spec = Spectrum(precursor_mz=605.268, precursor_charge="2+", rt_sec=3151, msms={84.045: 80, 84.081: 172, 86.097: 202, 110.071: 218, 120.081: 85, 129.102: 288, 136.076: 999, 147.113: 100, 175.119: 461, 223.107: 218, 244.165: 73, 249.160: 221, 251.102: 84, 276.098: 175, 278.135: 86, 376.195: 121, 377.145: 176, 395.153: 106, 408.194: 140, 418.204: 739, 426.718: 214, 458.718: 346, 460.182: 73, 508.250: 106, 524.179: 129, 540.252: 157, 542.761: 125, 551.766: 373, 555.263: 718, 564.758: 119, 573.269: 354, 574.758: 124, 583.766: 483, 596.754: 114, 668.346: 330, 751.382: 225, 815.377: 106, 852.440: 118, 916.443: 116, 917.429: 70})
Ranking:
- (carb)-SYTM(ox)LHGADR 0.90
Elemental formula: C49H76N16O18S | Calculated mass: 1208.5244 Da | Share of listed intensity explained: 68% | Cleavages seen: 7 of 9 | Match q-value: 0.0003 | Measured neutral mass: 1208.521 Da | Residues whose order the peaks leave open: G7-D9
Peak labels:
- 86.10: imm L/I
- 110.07: imm H
- 136.08: imm Y
- 175.12: y1
- 276.10: b2-18
- 278.14: y5^2
- 376.20: y7-64^2
- 377.15: b3-18
- 395.15: b3
- 408.19: y7^2
- 418.20: y4
- 426.72: y8-64^2
- 458.72: y8^2
- 508.25: y9-64^2
- 524.18: b4-18
- 540.25: y9^2
- 555.26: y5
- 573.27: prec-64^2
- 596.75: prec-17^2
- 668.35: y6
- 751.38: y7-64
- 815.38: y7

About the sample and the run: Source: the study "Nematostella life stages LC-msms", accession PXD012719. Organism of origin: Nematostella vectensis. Enzymatic digestion was performed using trypsin. Peptides were fragmented with HCD and the spectra were recorded on Q Exactive.